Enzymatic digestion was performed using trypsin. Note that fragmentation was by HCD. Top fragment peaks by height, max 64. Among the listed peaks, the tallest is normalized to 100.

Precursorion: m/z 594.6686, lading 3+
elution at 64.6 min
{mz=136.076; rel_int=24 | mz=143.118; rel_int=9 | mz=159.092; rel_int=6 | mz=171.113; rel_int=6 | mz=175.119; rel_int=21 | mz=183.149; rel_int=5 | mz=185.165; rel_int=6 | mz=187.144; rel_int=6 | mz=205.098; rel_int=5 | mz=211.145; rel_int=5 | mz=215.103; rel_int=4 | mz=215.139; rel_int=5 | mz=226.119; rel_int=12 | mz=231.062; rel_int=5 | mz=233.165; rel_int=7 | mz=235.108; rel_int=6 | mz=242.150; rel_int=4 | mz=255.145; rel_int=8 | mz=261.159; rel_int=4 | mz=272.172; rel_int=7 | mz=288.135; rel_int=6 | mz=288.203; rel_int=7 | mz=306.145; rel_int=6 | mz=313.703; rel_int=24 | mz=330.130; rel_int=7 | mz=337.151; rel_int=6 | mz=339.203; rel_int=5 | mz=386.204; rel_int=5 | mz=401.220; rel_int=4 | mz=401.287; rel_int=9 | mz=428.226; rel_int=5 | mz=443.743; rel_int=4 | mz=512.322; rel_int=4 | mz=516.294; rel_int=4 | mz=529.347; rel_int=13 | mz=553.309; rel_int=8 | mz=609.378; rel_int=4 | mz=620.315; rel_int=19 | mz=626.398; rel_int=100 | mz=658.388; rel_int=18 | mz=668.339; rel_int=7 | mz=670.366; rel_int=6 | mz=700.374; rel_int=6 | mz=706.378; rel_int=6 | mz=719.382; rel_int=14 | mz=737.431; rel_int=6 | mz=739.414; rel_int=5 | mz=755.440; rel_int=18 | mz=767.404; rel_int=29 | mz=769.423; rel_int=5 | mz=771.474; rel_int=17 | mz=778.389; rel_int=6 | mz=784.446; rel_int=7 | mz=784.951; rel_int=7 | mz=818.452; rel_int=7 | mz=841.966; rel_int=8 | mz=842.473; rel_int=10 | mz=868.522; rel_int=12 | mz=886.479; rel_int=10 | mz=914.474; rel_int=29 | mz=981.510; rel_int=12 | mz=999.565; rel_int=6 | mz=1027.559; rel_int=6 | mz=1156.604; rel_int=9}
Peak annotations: 175.12 y1, 183.15 int PL-28, 211.15 int PL, 215.10 b2, 226.12 int PQ, 233.17 int FL-28, 242.15 int QI, 261.16 int FL, 288.20 y2, 313.70 y5(2+), 339.20 int PQI, 401.29 y3, 428.23 b4, 512.32 y4-17, 529.35 y4, 609.38 y5-17, 626.40 y5, 737.43 y6-18, 739.41 a7, 755.44 y6, 767.40 b7, 784.45 y13(2+), 784.95 y13(2+) M+1, 841.97 y14(2+), 842.47 y14(2+) M+1, 868.52 y7, 886.48 a8, 914.47 b8, 999.57 a9, 1027.56 b9, 1156.60 b10
Suggested sequence: VN[+0.9840]GRPLEFLEPQILR - probable
Calculated mass: 1780.9836 Da | Precursor error: +0.2 ppm | Measured neutral mass: 1780.984 Da | Order taken from the database: G3-R4, P5-E7